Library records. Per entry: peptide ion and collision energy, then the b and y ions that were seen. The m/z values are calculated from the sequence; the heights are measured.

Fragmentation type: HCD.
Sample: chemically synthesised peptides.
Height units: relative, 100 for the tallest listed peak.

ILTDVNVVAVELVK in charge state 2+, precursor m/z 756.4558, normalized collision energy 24
147.113 [9] (y1+) / 227.175 [79] (b2+) / 246.181 [7] (y2+) / 328.223 [18] (b3+) / 359.265 [7] (y3+) / 443.250 [23] (b4+) / 488.308 [20] (y4+) / 535.334 [3] (y10++) / 542.318 [19] (b5+) / 587.376 [13] (y5+) /
643.372 [16] (y12++) / 656.361 [10] (b6+) / 658.413 [37] (y6+) / 699.914 [12] (y13++) / 755.430 [18] (b7+) / 757.482 [84] (y7+) / 854.498 [5] (b8+) / 856.550 [26] (y8+) / 925.535 [3] (b9+) / 970.593 [90] (y9+) /
1024.604 [3] (b10+) / 1069.662 [22] (y10+) / 1153.646 [2] (b11+) / 1184.688 [31] (y11+) / 1285.736 [100] (y12+) / 1398.820 [6] (y13+)

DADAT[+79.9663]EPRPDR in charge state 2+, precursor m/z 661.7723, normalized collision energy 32
175.119 [55] (y1+) / 187.071 [9] (b2+) / 302.098 [20] (b3+) / 320.680 [100] (y5++) / 373.135 [8] (b4+) / 385.201 [31] (y6++) / 387.199 [21] (y3+) / 640.353 [36] (y5+)

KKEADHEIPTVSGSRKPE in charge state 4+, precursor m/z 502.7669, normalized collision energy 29
129.102 [13] (b2++) / 148.060 [1] (y1+) / 245.113 [6] (y2+) / 353.193 [9] (y10+++) / 355.185 [9] (b6++) / 380.701 [7] (y7++) / 419.706 [29] (b7++) / 430.235 [4] (y8++) / 476.248 [32] (b8++) / 479.588 [9] (y13+++) /
480.759 [6] (y9++) / 529.285 [100] (y10++) / 541.609 [1] (y15+++) / 572.304 [3] (b5+) / 575.299 [9] (b10++) / 584.623 [13] (y16+++) / 585.828 [16] (y11++) / 616.341 [3] (y5+) / 624.833 [1] (b11++) / 627.322 [22] (y17+++) /
650.349 [7] (y12++) / 673.363 [4] (y6+) / 760.395 [13] (y7+) / 838.405 [3] (b7+) / 859.463 [3] (y8+) / 951.489 [3] (b8+) / 960.511 [1] (y9+) / 1057.564 [1] (y10+)

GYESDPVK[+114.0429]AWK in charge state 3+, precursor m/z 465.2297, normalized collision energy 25
147.113 [19] (y1+) / 221.092 [31] (b2+) / 323.687 [4] (y4++) / 333.192 [18] (y2+) / 350.135 [6] (b3+) / 373.221 [3] (y5++) / 404.229 [30] (y3+) / 421.748 [100] (y6++) / 479.261 [12] (y7++) / 495.730 [1] (b8++) /
522.777 [13] (y8++) / 552.194 [7] (b5+) / 587.299 [26] (y9++) / 646.367 [51] (y4+) / 649.246 [4] (b6+) / 668.830 [2] (y10++) / 745.436 [7] (y5+) / 748.315 [3] (b7+) / 842.488 [27] (y6+) / 957.515 [6] (y7+) /
1044.547 [2] (y8+)

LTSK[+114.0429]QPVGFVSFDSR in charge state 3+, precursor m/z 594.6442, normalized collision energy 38
175.119 [12] (y1+) / 215.139 [16] (b2+) / 262.151 [100] (y2+) / 336.687 [2] (b5++) / 377.178 [10] (y3+) / 385.214 [1] (b6++) / 463.259 [1] (b8++) / 524.246 [15] (y4+) / 544.309 [3] (b4+) / 611.278 [76] (y5+) /
672.367 [15] (b5+) / 710.347 [35] (y6+) / 769.420 [2] (b6+) / 857.415 [12] (y7+) / 868.489 [1] (b7+) / 914.437 [82] (y8+) / 925.510 [3] (b8+) / 1013.505 [7] (y9+) / 1072.579 [2] (b9+) / 1110.558 [27] (y10+) /
1238.616 [3] (y11+)

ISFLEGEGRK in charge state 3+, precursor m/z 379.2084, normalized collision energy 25
201.123 [8] (b2+) / 273.653 [2] (y5++) / 338.175 [4] (y6++) / 348.192 [6] (b3+) / 360.235 [5] (y3+) / 394.717 [23] (y7++) / 468.251 [35] (y8++) / 489.278 [3] (y4+) / 511.767 [100] (y9++) / 546.299 [28] (y5+) /
675.342 [37] (y6+) / 788.426 [18] (y7+)

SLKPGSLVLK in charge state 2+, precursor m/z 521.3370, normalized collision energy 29
147.113 [32] (y1+) / 201.123 [6] (b2+) / 260.197 [18] (y2+) / 329.218 [2] (b3+) / 357.231 [2] (y7++) / 359.265 [3] (y3+) / 421.279 [30] (y8++) / 426.271 [4] (b4+) / 483.293 [2] (b5+) / 616.403 [3] (y6+) /
683.409 [5] (b7+) / 713.456 [100] (y7+) / 782.477 [11] (b8+) / 841.551 [11] (y8+)

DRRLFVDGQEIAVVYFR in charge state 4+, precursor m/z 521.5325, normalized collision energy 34
175.119 [7] (y1+) / 292.663 [2] (y4++) / 322.187 [6] (y2+) / 342.197 [1] (y5++) / 394.232 [2] (b6++) / 406.207 [1] (b10+++) / 451.746 [26] (b7++) / 480.257 [6] (b8++) / 485.251 [27] (y3+) / 544.286 [30] (b9++) /
562.809 [1] (y9++) / 584.319 [34] (y4+) / 608.807 [100] (b10++) / 665.349 [21] (b11++) / 683.388 [21] (y5+) / 700.868 [29] (b12++) / 750.402 [7] (b13++) / 754.425 [22] (y6+) / 867.509 [1] (y7+)

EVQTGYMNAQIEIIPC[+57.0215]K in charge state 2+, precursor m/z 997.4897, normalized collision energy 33
147.113 [1] (y1+) / 229.118 [3] (b2+) / 307.143 [16] (y2+) / 357.177 [6] (b3+) / 404.196 [100] (y3+) / 517.280 [16] (y4+) / 630.364 [4] (y5+) / 759.407 [6] (y6+) / 872.491 [4] (y7+) / 994.430 [3] (b9+) /
1000.550 [2] (y8+) / 1071.587 [5] (y9+) / 1185.630 [8] (y10+) / 1316.670 [6] (y11+) / 1536.755 [3] (y13+)

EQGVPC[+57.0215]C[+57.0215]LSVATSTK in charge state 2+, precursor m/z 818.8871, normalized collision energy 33
147.113 [3] (y1+) / 248.160 [2] (y2+) / 258.108 [10] (b2+) / 315.130 [32] (b3+) / 335.193 [3] (y3+) / 414.198 [5] (b4+) / 436.240 [6] (y4+) / 507.277 [14] (y5+) / 563.765 [4] (y10++) / 606.346 [7] (y6+) /
612.292 [36] (y11++) / 693.378 [13] (y7+) / 806.462 [6] (y8+) / 966.492 [12] (y9+) / 1126.523 [7] (y10+) / 1223.576 [100] (y11+) / 1379.666 [6] (y13+)

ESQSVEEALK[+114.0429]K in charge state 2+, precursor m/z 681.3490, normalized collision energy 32
147.113 [12] (y1+) / 217.082 [4] (b2+) / 345.140 [7] (b3+) / 389.251 [51] (y2+) / 432.173 [7] (b4+) / 502.335 [24] (y3+) / 531.241 [2] (b5+) / 573.372 [33] (y4+) / 616.828 [2] (y10++) / 660.284 [1] (b6+) /
702.414 [34] (y5+) / 831.457 [100] (y6+) / 930.525 [37] (y7+) / 1017.557 [63] (y8+) / 1145.616 [4] (y9+)

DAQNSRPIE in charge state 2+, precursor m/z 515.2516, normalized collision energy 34
148.060 [81] (y1+) / 187.071 [53] (b2+) / 261.145 [7] (y2+) / 315.130 [14] (b3+) / 336.657 [8] (b6++) / 358.197 [30] (y3+) / 385.183 [5] (b7++) / 422.220 [9] (y7++) / 429.173 [5] (b4+) / 514.298 [19] (y4+) /
516.205 [3] (b5+) / 601.330 [49] (y5+) / 672.306 [23] (b6+) / 715.373 [100] (y6+) / 843.432 [22] (y7+) / 882.443 [7] (b8+)

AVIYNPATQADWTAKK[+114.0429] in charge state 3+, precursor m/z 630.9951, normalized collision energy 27
171.113 [61] (b2+) / 261.156 [24] (y1+) / 284.197 [32] (b3+) / 374.211 [5] (y5++) / 389.251 [20] (y2+) / 447.260 [5] (b4+) / 460.288 [27] (y3+) / 561.336 [46] (y4+) / 581.796 [5] (y9++) / 617.315 [3] (y10++) /
665.841 [100] (y11++) / 722.863 [30] (y12++) / 729.393 [4] (b7+) / 747.415 [30] (y5+) / 804.394 [18] (y13++) / 830.441 [3] (b8+) / 860.936 [16] (y14++) / 862.442 [37] (y6+) / 933.479 [35] (y7+) / 1061.537 [14] (y8+) /
1144.563 [4] (b11+) / 1162.585 [19] (y9+) / 1233.622 [4] (y10+) / 1330.675 [21] (y11+) / 1444.718 [2] (y12+)

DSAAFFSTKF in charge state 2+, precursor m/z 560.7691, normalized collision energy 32
166.086 [92] (y1+) / 203.066 [57] (b2+) / 274.103 [83] (b3+) / 294.181 [68] (y2+) / 345.140 [66] (b4+) / 395.229 [32] (y3+) / 482.261 [70] (y4+) / 629.329 [100] (y5+) / 776.398 [96] (y6+) / 847.435 [79] (y7+) /
918.472 [55] (y8+)